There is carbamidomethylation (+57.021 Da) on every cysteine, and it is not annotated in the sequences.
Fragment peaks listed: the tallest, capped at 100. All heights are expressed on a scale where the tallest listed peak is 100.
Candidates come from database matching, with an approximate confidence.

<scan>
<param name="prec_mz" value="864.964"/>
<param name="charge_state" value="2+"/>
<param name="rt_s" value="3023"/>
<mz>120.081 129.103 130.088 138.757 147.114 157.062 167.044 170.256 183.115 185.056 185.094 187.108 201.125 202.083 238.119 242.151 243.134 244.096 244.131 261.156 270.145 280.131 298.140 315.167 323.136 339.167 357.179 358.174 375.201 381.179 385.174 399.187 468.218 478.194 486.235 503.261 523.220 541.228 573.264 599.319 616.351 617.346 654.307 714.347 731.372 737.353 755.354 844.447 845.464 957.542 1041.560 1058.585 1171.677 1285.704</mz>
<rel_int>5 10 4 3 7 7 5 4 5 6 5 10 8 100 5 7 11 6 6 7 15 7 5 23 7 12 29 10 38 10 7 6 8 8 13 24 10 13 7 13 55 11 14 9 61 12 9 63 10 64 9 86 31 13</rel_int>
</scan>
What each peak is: 147.114 = y1, 261.156 = y2, 375.201 = y3, 503.261 = y4, 616.351 = y5, 731.372 = y6, 844.447 = y7, 957.542 = y8, 1058.585 = y9, 1171.677 = y10, 1285.704 = y11, 202.083 = b2, 315.167 = b3, 129.103 = y1-H2O, 130.088 = y1-NH3, 244.131 = y2-NH3, 358.174 = y3-NH3, 486.235 = y4-NH3, 599.319 = y5-NH3, 714.347 = y6-NH3, 1041.560 = y9-NH3, 185.056 = b2-NH3, 298.140 = b3-NH3, 541.228 = b5-NH3, 654.307 = b6-NH3, 755.354 = b7-NH3, 242.151 = int(LQ), 243.134 = int(LE), 244.096 = int(EN), 339.167 = int(NLE-H2O), 357.179 = int(NLE)
Possible peptides:
1. SNLENLTLLDLQNNK, almost certain, 99%
Modifications: none
Formula: C73H125N21O27
Calculated monoisotopic mass: 1727.9054 Da
Matched intensity: 81%
Backbone bonds with an ion: 13 of 14
Organism: Homo sapiens
Precursor neutral mass: 1727.913 Da

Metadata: Material from Homo sapiens was analysed. Peptide fragmentation: HCD.